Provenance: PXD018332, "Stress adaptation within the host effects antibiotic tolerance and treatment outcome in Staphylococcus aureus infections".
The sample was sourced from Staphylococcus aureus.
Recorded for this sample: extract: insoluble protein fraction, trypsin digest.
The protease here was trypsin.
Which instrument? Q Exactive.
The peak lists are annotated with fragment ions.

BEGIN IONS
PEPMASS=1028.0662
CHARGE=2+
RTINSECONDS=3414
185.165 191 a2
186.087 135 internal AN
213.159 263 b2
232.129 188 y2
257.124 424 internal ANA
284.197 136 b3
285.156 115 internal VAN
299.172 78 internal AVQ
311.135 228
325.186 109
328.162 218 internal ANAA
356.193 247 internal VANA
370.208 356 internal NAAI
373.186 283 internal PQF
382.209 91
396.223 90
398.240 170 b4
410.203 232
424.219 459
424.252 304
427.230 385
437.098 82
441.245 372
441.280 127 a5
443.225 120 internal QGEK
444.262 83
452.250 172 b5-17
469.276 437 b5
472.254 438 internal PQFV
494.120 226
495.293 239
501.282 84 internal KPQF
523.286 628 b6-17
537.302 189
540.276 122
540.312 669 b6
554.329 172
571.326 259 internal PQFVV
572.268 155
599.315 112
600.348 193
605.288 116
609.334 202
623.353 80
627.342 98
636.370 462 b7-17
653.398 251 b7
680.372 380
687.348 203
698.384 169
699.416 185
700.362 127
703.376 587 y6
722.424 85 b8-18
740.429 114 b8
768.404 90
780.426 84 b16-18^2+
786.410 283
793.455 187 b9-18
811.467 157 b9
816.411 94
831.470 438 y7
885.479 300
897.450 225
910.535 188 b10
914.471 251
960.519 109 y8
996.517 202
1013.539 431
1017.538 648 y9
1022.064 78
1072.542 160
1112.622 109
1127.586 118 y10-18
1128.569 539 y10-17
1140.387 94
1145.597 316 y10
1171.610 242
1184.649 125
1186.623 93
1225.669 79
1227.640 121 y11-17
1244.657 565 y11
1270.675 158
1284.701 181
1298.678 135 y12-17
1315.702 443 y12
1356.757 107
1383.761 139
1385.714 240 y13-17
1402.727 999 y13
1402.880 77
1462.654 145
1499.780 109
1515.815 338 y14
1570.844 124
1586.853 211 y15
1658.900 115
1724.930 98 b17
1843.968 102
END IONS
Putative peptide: IVANAAISAVQGEKPQFVVN - 99%
PTMs: none
Molecular formula: C92H151N25O28
Calculated monoisotopic mass: 2054.1160 Da
Error: +0.9 ppm
Explained intensity: 58%
Protein match: Putative 2-hydroxyacid dehydrogenase SAV2305 (SAV2305, Q99RW8)
Position in protein: 298-317
Taxon: Staphylococcus aureus
Order not fixed by the main ion series: I1-V2, P15-F17, V19-N20